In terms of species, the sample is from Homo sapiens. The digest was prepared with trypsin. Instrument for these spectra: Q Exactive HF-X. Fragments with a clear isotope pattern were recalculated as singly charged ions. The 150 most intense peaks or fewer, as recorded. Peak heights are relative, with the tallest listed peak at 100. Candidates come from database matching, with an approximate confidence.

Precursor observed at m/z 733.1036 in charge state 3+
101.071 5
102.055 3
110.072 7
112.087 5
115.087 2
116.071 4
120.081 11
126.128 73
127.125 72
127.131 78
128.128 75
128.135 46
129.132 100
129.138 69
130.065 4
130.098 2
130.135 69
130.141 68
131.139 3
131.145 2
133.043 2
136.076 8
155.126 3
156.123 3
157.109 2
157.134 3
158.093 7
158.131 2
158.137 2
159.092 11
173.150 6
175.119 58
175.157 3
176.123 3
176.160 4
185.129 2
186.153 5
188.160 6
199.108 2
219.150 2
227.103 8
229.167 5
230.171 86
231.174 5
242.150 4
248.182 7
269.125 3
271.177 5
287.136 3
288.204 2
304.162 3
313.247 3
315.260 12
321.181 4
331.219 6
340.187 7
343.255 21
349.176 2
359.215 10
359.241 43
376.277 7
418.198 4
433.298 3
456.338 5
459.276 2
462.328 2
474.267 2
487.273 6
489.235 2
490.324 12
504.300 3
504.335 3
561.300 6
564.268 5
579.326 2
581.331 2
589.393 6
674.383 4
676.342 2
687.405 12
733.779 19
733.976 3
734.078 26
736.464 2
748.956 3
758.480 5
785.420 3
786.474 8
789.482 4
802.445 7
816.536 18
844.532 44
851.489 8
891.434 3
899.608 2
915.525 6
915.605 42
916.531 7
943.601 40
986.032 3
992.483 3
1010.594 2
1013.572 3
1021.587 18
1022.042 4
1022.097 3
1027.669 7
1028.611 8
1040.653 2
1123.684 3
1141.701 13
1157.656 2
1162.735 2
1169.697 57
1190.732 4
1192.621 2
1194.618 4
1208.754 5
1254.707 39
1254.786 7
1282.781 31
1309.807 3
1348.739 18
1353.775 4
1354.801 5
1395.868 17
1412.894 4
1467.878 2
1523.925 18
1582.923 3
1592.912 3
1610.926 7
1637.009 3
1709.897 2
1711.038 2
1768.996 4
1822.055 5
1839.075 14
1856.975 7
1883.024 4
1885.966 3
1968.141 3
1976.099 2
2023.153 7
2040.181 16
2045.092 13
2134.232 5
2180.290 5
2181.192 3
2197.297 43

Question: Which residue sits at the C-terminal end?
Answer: Arginine, written R.

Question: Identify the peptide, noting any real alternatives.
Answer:
* [+229.1629]-EQK[+229.1629]VPEILQLSDALR | 99%

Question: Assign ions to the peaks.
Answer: 101.07: imm Q; 102.06: imm E; 112.09: imm R-NH3; 126.13: reporter ion; 127.13: reporter ion; 127.13: reporter ion; 128.13: reporter ion; 128.14: reporter ion; 129.13: reporter ion; 129.14: reporter ion; 130.14: reporter ion; 130.14: reporter ion; 131.14: reporter ion; 131.15: reporter ion; 157.11: y1-H2O; 157.13: internal AL-CO; 158.09: y1-NH3; 175.12: y1; 176.12: y1 iso1; 185.13: internal AL; 199.11: internal PE-CO; 227.10: internal PE; 230.17: tag ion; 231.17: tag ion iso1; 242.15: internal LQ; 271.18: y2-NH3; 288.20: y2; 331.22: a1; 340.19: internal PEI; 359.22: b1; 359.24: y3; 459.28: a2; 474.27: y4; 487.27: b2; 561.30: y5; 579.33: y10(2+); 581.33: internal PEILQ; 674.38: y6; 785.42: y7-NH3; 802.45: y7; 816.54: a3; 844.53: b3; 915.53: y8; 915.61: a4; 943.60: b4; 1010.59: y9-H2O; 1028.61: y9; 1040.65: b5; 1141.70: a6; 1157.66: y10; 1169.70: b6; 1254.71: y11; 1254.79: a7; 1282.78: b7; 1353.78: y12; 1395.87: b8; 1523.93: b9; 1637.01: b10; 1711.04: y13; 1822.06: b12-NH3; 1839.08: b12; 2197.30: precursor

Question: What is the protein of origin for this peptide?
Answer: Cysteine--tRNA ligase, cytoplasmic (CARS1, P49589), residues 604 to 618.

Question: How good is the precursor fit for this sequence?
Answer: Calc. m/z 733.1034, error +0.3 ppm.

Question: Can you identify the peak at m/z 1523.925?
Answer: m/z 1523.925, ion b9, the first 9 residues (EQKVPEILQ), charge 1+.

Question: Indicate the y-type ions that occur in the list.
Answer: y1, y2, y3, y4, y5, y6, y7, y8, y9, y10, y11, y12 and y13.